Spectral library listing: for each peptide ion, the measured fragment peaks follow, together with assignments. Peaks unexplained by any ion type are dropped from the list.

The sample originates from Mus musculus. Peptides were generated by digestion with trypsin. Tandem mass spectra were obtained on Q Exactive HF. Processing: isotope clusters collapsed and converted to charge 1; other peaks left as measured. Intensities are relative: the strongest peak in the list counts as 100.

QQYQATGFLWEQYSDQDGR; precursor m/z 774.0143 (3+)
[159.0916,100] "W immonium"
[175.1190,5] "y1"
[232.1405,36] "y2"
[240.0975,12] "b2-NH3"
[292.1286,9] "internal-QY"
[316.1291,10] "internal-WE"
[347.1671,7] "y3"
[475.2261,27] "y4"
[590.2525,15] "y5"
[677.2834,83] "y6"
[777.3511,7] "b7"
[840.3467,73] "y7"
[906.4138,10] "b8-H2O"
[951.3843,28] "y8-NH3"
[968.4070,42] "y8"
[1079.4342,7] "y9-H2O"
[1097.4482,68] "y9"
Estimated probability: 0.99

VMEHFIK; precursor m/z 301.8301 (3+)
[147.1129,55] "y1"
[203.1216,16] "a2"
[249.1120,10] "b4++"
[260.1971,24] "y2"
[407.2656,48] "y3"
[544.3245,100] "y4"
[655.3569,47] "y5-H2O"
[673.3674,63] "y5"
[804.4037,34] "y6"
Estimated probability: 0.99